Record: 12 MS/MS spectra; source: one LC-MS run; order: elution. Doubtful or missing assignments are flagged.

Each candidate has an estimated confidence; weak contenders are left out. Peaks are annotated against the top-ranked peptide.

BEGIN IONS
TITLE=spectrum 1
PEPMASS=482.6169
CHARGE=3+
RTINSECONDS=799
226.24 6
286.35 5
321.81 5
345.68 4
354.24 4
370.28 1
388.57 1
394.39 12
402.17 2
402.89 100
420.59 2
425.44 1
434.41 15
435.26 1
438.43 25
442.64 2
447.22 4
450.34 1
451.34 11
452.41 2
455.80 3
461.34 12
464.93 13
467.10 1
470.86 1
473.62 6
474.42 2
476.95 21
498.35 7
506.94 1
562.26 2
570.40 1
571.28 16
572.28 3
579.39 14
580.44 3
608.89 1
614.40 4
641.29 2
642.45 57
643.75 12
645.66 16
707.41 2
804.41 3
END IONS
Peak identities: 451.34 y(1) +K(tmtpro), 226.24 y(1)(2+), 579.39 y(2) +Q, 707.41 y(3) +Q, 354.24 y(3)(2+), 804.41 y(4) +P, 402.89 y(4)(2+), 438.43 y(5)(2+) +A, 571.28 b(2) +(tmtpro)-EH, 286.35 b(2)(2+), 642.45 b(3) +A, 321.81 b(3)(2+), 614.40 a(3), 434.41 b(5)(2+) or b(1), 476.95 parent-H2O(3+), 452.41 y(1) M+1, 572.28 b(2) M+1, 580.44 y(2) M+1
Call: (tmtpro)-EHAPQQK(tmtpro) (0.99)
PTMs: a TMTpro tag on the N-terminus and a TMTpro tag on K7
Protein: Mediator of RNA polymerase II transcription subunit 24 (MED24, O75448)
Location: 390-396

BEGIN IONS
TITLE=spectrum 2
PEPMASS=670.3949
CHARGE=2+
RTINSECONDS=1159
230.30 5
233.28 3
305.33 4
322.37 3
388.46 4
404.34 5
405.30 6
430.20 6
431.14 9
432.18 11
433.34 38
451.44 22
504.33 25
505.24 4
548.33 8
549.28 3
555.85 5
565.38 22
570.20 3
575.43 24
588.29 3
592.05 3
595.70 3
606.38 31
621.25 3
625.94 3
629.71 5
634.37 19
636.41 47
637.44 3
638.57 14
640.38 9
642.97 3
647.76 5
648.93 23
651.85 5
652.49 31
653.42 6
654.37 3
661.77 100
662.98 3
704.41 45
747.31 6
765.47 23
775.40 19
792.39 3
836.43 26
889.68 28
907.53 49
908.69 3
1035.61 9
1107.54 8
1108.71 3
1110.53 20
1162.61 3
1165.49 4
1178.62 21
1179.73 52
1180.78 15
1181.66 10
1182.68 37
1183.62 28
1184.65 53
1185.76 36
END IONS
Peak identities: 451.44 y(1) +K(tmtpro), 565.38 y(2) +N, 636.41 y(3) +A, 765.47 y(4) +E, 836.43 y(5) +A, 907.53 y(6) +A, 504.33 b(2) +(tmtpro)-QA, 575.43 b(3) +A, 704.41 b(4) +E, 775.40 b(5) +A, 548.33 y(2)-NH3, 405.30 a(1), 433.34 b(1) or y(1)-H2O, 661.77 parent-H2O(2+), 505.24 b(2) M+1, 549.28 y(2)-NH3 M+1, 637.44 y(3) M+1, 908.69 y(6) M+1
Call: (tmtpro)-QAAEANK(tmtpro) (0.99)
PTMs: a TMTpro tag on the N-terminus and a TMTpro tag on K7

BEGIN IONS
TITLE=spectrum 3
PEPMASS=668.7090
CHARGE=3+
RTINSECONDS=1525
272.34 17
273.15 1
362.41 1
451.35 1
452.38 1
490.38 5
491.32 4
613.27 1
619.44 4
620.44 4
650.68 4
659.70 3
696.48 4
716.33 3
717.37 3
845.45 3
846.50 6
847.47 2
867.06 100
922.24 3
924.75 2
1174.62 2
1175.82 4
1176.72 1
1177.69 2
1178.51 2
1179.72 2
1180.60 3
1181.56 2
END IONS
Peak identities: 272.34 y(2) +PR, 613.27 y(5) +PED, 696.48 b(8)(2+), 867.06 b(11)(2+) +PED
Call: (tmtpro)-NQAAQAAK(tmtpro)PEDPR (0.60)

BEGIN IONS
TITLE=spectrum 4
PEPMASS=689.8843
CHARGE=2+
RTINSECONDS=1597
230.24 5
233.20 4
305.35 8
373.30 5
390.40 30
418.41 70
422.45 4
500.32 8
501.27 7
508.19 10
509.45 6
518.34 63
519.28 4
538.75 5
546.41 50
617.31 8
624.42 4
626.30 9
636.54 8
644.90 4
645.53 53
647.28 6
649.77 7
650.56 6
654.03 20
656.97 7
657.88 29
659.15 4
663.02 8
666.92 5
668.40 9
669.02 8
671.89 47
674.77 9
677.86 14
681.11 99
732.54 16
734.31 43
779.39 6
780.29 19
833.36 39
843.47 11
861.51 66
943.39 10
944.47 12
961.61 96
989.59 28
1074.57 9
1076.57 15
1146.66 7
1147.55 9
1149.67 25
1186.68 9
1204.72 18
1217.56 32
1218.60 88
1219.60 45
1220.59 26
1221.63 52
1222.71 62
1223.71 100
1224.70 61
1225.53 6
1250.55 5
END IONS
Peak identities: 518.34 y(4), 647.28 y(5) +E, 734.31 y(6) +S, 833.36 y(7) +V, 961.61 y(8) +Q, 418.41 b(1) +(tmtpro)-L, 546.41 b(2) +Q, 645.53 b(3) +V, 732.54 b(4) +S, 861.51 b(5) +E, 989.59 b(6) +Q, 1076.57 b(7) +S, 1204.72 b(8) +Q, 373.30 y(3)-NH3, 500.32 y(4)-H2O, 943.39 y(8)-H2O, 944.47 y(8)-NH3, 843.47 b(5)-H2O, 1186.68 b(8)-H2O, 617.31 a(3), 390.40 a(1) or y(3), 681.11 parent-H2O(2+), 519.28 y(4) M+1
Call: (tmtpro)-LQVSEQSQR (0.99)
PTMs: a TMTpro tag on the N-terminus
Protein: Motile sperm domain-containing protein 1 (MOSPD1, Q9UJG1)
Location: 97-105

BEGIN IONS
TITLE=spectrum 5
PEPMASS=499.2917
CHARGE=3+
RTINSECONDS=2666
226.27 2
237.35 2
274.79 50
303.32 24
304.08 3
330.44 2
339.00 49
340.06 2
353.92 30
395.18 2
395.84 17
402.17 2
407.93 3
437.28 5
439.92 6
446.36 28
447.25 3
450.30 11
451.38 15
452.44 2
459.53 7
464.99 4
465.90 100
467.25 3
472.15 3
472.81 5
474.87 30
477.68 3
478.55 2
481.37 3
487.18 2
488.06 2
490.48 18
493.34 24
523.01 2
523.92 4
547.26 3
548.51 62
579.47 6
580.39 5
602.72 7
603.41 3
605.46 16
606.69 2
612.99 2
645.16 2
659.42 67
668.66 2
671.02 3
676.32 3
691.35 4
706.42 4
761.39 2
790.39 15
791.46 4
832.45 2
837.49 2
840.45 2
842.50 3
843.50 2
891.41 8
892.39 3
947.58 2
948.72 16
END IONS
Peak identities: 451.38 y(1) +K(tmtpro), 548.51 y(2) +P, 274.79 y(2)(2+), 605.46 y(3) +G, 303.32 y(3)(2+), 706.42 y(4) +T, 353.92 y(4)(2+), 691.35 b(4), 790.39 b(5) +V, 395.84 b(5)(2+), 891.41 b(6) +T, 446.36 b(6)(2+), 948.72 b(7) +G, 474.87 b(7)(2+), 465.90 b(7)-H2O(2+), 493.34 parent-H2O(3+), 452.44 y(1) M+1, 791.46 b(5) M+1, 892.39 b(6) M+1
Call: (tmtpro)-GDVDVTGPK(tmtpro) (0.99)
PTMs: a TMTpro tag on the N-terminus and a TMTpro tag on K9
Protein: Neuroblast differentiation-associated protein AHNAK (AHNAK, Q09666)
Location: 2851-2859

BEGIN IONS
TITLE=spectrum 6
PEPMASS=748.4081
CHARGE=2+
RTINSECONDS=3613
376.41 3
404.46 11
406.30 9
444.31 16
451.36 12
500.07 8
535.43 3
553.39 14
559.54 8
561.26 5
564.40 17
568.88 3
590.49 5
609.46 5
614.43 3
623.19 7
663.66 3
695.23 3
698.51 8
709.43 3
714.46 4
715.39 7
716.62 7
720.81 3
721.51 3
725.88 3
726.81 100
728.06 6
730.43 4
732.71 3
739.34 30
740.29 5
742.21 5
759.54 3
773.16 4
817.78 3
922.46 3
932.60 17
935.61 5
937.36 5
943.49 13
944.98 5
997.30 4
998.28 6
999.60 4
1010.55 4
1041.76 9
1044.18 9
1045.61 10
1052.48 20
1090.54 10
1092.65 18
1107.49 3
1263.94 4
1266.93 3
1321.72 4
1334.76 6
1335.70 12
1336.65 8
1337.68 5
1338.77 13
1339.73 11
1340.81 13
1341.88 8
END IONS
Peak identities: 444.31 y(4), 759.54 y(7) +AED, 943.49 y(9) +PS, 1090.54 y(10) +F, 406.30 b(1) +(tmtpro)-T, 553.39 b(2) +F, 937.36 b(6), 1052.48 b(7) +D, 1321.72 b(10) +VVA, 535.43 b(2)-H2O, 709.43 a(4), 739.34 parent-H2O(2+)
Call: (tmtpro)-TFPSAEDVVAR (0.99)
PTMs: a TMTpro tag on the N-terminus
Protein: Lysine-specific demethylase PHF2 (PHF2, O75151)
Location: 97-107

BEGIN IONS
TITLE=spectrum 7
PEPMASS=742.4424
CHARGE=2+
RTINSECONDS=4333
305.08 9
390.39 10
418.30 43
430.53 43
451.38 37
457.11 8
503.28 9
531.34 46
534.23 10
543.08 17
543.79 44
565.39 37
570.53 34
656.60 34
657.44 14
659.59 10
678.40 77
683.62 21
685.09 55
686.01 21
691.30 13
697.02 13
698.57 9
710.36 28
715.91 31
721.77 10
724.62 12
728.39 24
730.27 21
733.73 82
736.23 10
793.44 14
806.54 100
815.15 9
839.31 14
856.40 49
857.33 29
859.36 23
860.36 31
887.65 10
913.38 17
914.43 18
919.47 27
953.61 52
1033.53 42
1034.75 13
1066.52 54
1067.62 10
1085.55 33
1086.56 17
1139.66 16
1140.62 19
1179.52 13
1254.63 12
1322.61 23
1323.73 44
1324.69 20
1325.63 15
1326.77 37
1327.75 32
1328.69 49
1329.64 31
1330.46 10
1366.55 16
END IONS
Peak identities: 451.38 y(1) +K(tmtpro), 565.39 y(2) +N, 678.40 y(3) +I, 793.44 y(4) +D, 953.61 y(5) +C(cam), 1066.52 y(6) +L, 418.30 b(1) +(tmtpro)-L, 531.34 b(2) +L, 691.30 b(3) +C(cam), 806.54 b(4) +D, 919.47 b(5) +I, 1033.53 b(6) +N, 390.39 a(1), 503.28 a(2), 733.73 parent-H2O(2+), 1067.62 y(6) M+1
Call: (tmtpro)-LLC(cam)DINK(tmtpro) (0.99)
PTMs: a TMTpro tag on the N-terminus, carbamidomethylation on C3 and a TMTpro tag on K7
Protein: Zinc finger FYVE domain-containing protein 16 (ZFYVE16, Q7Z3T8)
Location: 1000-1006

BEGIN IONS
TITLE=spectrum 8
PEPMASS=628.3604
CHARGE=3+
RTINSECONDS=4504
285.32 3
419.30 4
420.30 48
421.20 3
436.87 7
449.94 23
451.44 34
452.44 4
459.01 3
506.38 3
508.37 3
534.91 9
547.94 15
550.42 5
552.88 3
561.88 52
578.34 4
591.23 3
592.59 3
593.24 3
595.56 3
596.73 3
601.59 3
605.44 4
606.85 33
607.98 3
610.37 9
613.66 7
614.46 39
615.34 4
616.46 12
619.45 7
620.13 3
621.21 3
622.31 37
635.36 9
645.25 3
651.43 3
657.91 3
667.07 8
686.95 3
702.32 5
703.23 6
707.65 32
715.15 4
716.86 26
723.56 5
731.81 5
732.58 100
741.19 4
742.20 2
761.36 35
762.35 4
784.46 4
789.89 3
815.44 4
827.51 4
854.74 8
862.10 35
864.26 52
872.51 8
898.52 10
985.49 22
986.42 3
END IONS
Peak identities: 451.44 y(1) +K(tmtpro), 614.46 y(2) +Y, 761.36 y(3) +F, 898.52 y(4) +H, 449.94 y(4)(2+), 506.38 y(5)(2+) +L, 534.91 y(6)(2+) +G, 620.13 y(8)(2+) +GL, 732.58 y(10)(2+) +PQ, 420.30 b(1) +(tmtpro)-D, 645.25 b(3) +PQ, 702.32 b(4) +G, 815.44 b(5) +L, 872.51 b(6) +G, 985.49 b(7) +L, 561.88 b(8)(2+) +H, 635.36 b(9)(2+) +F, 716.86 b(10)(2+) +Y, 622.31 parent-H2O(3+), 421.20 b(1) M+1, 452.44 y(1) M+1, 615.34 y(2) M+1, 762.35 y(3) M+1, 986.42 b(7) M+1
Call: (tmtpro)-DPQGLGLHFYK(tmtpro) (0.99)
PTMs: a TMTpro tag on the N-terminus and a TMTpro tag on K11
Protein: Nuclear pore complex protein Nup155 (NUP155, O75694)
Location: 941-951

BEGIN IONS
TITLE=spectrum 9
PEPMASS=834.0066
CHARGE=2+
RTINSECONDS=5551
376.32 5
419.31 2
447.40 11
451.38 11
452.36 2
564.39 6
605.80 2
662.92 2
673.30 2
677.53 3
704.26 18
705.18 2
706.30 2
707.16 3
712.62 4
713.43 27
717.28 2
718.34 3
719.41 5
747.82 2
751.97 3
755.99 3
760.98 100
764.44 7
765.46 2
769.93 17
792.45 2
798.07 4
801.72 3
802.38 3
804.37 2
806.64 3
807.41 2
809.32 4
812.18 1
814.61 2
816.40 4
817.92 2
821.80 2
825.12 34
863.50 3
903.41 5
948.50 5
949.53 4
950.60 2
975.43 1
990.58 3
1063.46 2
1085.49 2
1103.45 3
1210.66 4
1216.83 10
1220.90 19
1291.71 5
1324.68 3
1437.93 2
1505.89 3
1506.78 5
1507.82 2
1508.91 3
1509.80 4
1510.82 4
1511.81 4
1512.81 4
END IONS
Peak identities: 451.38 y(1) +K(tmtpro), 564.39 y(2) +L, 677.53 y(3) +L, 764.44 y(4) +S, 863.50 y(5) +V, 1220.90 y(8) +PEM, 1291.71 y(9) +A, 376.32 b(1) +(tmtpro)-A, 447.40 b(2) +A, 804.37 b(5) +PEM, 903.41 b(6) +V, 990.58 b(7) +S, 1216.83 b(9) +LL, 825.12 parent-H2O(2+), 452.36 y(1) M+1, 765.46 y(4) M+1
Call: (tmtpro)-AAPEMVSLLK(tmtpro) (0.99)
PTMs: a TMTpro tag on the N-terminus and a TMTpro tag on K10
Protein: Glutaryl-CoA dehydrogenase, mitochondrial (GCDH, Q92947)
Location: 362-371

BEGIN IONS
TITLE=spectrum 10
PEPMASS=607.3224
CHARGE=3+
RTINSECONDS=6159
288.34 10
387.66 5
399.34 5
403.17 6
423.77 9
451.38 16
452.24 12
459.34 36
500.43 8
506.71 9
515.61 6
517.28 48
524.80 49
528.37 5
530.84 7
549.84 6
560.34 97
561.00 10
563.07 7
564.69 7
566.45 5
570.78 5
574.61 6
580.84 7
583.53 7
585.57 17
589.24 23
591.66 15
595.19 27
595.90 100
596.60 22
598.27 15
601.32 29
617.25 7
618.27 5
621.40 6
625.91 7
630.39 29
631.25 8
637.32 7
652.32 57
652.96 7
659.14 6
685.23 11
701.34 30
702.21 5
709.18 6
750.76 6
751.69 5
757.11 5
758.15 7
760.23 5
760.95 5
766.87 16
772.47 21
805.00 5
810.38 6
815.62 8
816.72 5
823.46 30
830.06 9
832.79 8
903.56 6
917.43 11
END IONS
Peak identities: 288.34 y(2) +IR, 403.17 y(3) +D, 517.28 y(4) +N, 630.39 y(5) +L, 701.34 y(6) +A, 772.47 y(7) +A, 903.56 y(8) +M, 423.77 b(5)(2+), 917.43 b(6) +A, 459.34 b(6)(2+), 524.80 b(7)(2+) +M, 560.34 b(8)(2+) +A, 595.90 b(9)(2+) +A, 652.32 b(10)(2+) +L, 766.87 b(12)(2+) +ND, 823.46 b(13)(2+) +I, 631.25 y(5) M+1, 702.21 y(6) M+1
Call: (tmtpro)-SPELDAMAALNDIR (0.99)
PTMs: a TMTpro tag on the N-terminus
Protein: N-chimaerin (CHN1, P15882)
Location: 429-442

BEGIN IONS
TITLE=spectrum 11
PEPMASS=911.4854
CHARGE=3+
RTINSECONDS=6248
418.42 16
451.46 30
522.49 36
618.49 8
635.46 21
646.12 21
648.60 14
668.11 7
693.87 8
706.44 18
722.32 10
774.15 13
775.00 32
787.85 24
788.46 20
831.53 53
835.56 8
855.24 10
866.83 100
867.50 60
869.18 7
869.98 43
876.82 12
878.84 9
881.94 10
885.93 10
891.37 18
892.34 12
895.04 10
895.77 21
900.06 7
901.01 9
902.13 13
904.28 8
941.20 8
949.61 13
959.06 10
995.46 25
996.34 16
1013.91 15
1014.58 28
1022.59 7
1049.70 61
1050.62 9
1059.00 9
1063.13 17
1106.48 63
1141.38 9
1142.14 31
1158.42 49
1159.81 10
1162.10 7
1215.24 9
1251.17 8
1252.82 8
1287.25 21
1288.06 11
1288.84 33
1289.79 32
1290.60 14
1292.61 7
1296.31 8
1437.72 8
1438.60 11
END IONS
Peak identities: 451.46 y(1) +K(tmtpro), 522.49 y(2) +A, 635.46 y(3) +I, 706.44 y(4) +A, 835.56 y(5) +E, 995.46 y(6) +C(cam), 648.60 y(8)(2+) +HY, 722.32 y(9)(2+) +F, 646.12 b(10)(2+), 1437.72 b(11) +F, 787.85 b(12)(2+) +H, 949.61 b(14)(2+) +YC(cam), 1013.91 b(15)(2+) +E, 1049.70 b(16)(2+) +A, 1106.48 b(17)(2+) +I, 418.42 b(1) or y(5)(2+), 618.49 b(3) or y(3)-NH3, 1158.42 y(7) or y(18)(2+), 996.34 y(6) M+1
Call: (tmtpro)-LAEMGLATQAFHYC(cam)EAIAK(tmtpro) (0.99)
PTMs: a TMTpro tag on the N-terminus, carbamidomethylation on C14 and a TMTpro tag on K19
Protein: Protein transport protein Sec16A (SEC16A, O15027)
Location: 1813-1831

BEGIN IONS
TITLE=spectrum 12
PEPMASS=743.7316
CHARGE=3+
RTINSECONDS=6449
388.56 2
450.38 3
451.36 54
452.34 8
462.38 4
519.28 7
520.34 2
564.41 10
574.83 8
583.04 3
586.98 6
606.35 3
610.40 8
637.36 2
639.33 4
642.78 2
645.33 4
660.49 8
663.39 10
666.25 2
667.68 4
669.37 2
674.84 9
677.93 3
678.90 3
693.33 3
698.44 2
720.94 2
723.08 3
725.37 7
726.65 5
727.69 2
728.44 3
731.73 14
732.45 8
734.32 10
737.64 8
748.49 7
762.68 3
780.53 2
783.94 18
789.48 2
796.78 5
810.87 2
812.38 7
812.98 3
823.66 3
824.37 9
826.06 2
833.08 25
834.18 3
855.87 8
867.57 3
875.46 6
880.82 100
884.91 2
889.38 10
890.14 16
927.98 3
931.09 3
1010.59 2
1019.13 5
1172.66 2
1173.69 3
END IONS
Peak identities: 462.38 y(4), 519.28 y(5) +G, 606.35 y(6) +S, 663.39 y(7) +G, 734.32 y(8) +A, 1010.59 y(10) +EF, 693.33 b(4), 610.40 b(9)(2+), 674.84 b(10)(2+) +E, 783.94 b(12)(2+) +FA, 855.87 b(14)(2+) +GS, 645.33 y(7)-H2O, 520.34 y(5) M+1
Call: (tmtpro)-LGFADLNLAEFAGSGSTVR (0.90)
PTMs: a TMTpro tag on the N-terminus
Protein: Early estrogen-induced gene 1 protein (EEIG1, Q5T9C2)
Location: 100-118

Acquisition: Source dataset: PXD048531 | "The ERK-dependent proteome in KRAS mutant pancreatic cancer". Origin (species): Homo sapiens. Urea lysis, reduction/alkylation, LysC/trypsin digestion, TMTpro 16-plex labelling, high-pH RP fractionation (24 proteome fractions; Fe-NTA then TiO2 phosphoenrichment), nanoLC C18 120 min on Orbitrap Fusion Lumos, SPS-MS3 for proteome, HCD MS2 for phosphoproteome. Sample conditions: material: cultured cells; health: pancreatic ductal adenocarcinoma (KRAS mutant); extract: total peptides (global proteome); multiplexed conditions: SCH772984 1 uM vs vehicle (DMSO), 1 h and 24 h; fraction: 16. Digestion protease: trypsin. Fragmentation: CID; instrument: Orbitrap Fusion Lumos. Fragments were measured at unit resolution, so match them within 0.5 m/z.